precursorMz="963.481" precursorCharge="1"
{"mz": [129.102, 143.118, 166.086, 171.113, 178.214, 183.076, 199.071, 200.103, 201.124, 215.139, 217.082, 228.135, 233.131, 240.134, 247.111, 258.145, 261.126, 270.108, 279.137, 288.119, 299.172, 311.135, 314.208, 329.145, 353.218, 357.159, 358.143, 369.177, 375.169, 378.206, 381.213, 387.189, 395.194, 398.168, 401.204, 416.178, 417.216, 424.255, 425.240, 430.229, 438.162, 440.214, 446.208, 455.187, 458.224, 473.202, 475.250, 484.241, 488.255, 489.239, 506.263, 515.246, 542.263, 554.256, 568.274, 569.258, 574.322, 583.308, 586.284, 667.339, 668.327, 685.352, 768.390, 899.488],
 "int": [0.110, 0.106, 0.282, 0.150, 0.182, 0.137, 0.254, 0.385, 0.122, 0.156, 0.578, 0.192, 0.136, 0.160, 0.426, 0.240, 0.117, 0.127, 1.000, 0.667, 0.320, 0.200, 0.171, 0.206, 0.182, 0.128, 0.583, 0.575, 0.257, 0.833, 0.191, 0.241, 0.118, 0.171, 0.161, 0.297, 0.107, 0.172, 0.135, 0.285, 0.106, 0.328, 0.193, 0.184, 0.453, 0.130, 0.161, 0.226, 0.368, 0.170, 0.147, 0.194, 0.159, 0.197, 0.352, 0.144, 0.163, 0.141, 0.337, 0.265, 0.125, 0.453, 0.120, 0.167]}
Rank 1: GLSEAQVM(ox)L
Chance of being right: 0.99
Molecular formula: C40H70N10O15S; Monoisotopic mass: 962.4743 Da; Intensity explained: 60%; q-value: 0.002; Protein's organism: Homo sapiens; Precursor neutral mass: 962.474 Da; Order not shown by the fragments: G1-L2, M8-L9
Peak annotations: y2 (279.137), y3 (378.206), y4 (506.263), b2 (171.113), b3 (258.145), b4 (387.189), b5 (458.224), b6 (586.284), b7 (685.352), y2-CH4SO (215.139), y2-H2O (261.126), y3-CH4SO (314.208), y4-H2O (488.255), y4-NH3 (489.239), b4-H2O (369.177), b5-H2O (440.214), b6-H2O (568.274), b6-NH3 (569.258), b7-H2O (667.339), b7-NH3 (668.327), b8-CH4SO (768.390), a2 (143.118), a5 (430.229), prec-CH4SO (899.488), internal-SEA-H2O (270.108), internal-SEA (288.119), internal-AQV (299.172), internal-EAQ-H2O (311.135), internal-EAQ (329.145), internal-QVM(ox) (375.169), internal-LSEA (401.204), internal-SEAQ (416.178), internal-AQVM(ox) (446.208)

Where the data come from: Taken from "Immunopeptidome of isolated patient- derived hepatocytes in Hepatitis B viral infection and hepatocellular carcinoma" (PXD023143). Biological source: Homo sapiens. Recorded for this sample: extract: HLA-I bound peptides (immunoprecipitation). No protease was used to prepare these peptides. Acquisition: HCD on Orbitrap Fusion Lumos.